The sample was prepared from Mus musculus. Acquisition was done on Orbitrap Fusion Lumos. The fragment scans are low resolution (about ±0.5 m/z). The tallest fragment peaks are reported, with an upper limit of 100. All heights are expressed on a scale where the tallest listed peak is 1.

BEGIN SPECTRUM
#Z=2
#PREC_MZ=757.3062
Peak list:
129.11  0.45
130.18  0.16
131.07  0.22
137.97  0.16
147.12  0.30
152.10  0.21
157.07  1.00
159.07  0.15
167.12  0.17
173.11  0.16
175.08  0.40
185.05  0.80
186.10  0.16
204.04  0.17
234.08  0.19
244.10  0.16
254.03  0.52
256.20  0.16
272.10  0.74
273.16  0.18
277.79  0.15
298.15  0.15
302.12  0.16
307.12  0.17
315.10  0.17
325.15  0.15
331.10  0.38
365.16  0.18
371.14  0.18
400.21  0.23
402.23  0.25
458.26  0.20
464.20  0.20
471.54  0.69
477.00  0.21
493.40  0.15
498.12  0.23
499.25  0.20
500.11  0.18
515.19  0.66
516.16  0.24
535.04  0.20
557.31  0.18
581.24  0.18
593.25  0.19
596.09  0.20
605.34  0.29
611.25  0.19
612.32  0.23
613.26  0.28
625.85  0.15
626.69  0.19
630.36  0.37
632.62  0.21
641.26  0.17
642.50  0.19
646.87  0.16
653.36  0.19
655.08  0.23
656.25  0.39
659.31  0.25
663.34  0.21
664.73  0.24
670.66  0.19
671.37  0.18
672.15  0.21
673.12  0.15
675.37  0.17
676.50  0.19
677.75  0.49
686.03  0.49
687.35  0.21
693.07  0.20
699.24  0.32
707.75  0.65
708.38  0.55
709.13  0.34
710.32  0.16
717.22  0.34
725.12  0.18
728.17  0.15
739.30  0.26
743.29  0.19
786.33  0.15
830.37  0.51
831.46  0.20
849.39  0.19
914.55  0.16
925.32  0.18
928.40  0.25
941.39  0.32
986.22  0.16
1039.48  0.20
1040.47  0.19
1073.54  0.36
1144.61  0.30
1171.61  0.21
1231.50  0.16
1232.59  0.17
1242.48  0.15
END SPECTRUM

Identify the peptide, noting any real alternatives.
SPSADQSLDDS[Phospho]PSK (0.99)

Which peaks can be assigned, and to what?
129.11 is y1-H2O, 147.12 is y1, 157.07 is a2, 167.12 is b2-H2O, 185.05 is b2, 234.08 is y2, 244.10 is a3, 254.03 is b3-H2O, 272.10 is b3, 315.10 is a4, 325.15 is b4-H2O, 331.10 is y3, 400.21 is y4-H3PO4, 458.26 is b5, 498.12 is y4, 515.19 is y5-H3PO4, 516.16 is y5-H3PO4 isotope, 613.26 is y5, 630.36 is y6-H3PO4, 656.25 is b7-NH3 or y12-H2O++, 708.38 is precursor-H3PO4++, 728.17 is y6, 743.29 is y7-H3PO4, 786.33 is b8, 830.37 is y8-H3PO4, 831.46 is y8-H3PO4 isotope, 928.40 is y8, 1073.54 is y10-H3PO4, 1231.50 is y12-H3PO4, 1242.48 is y11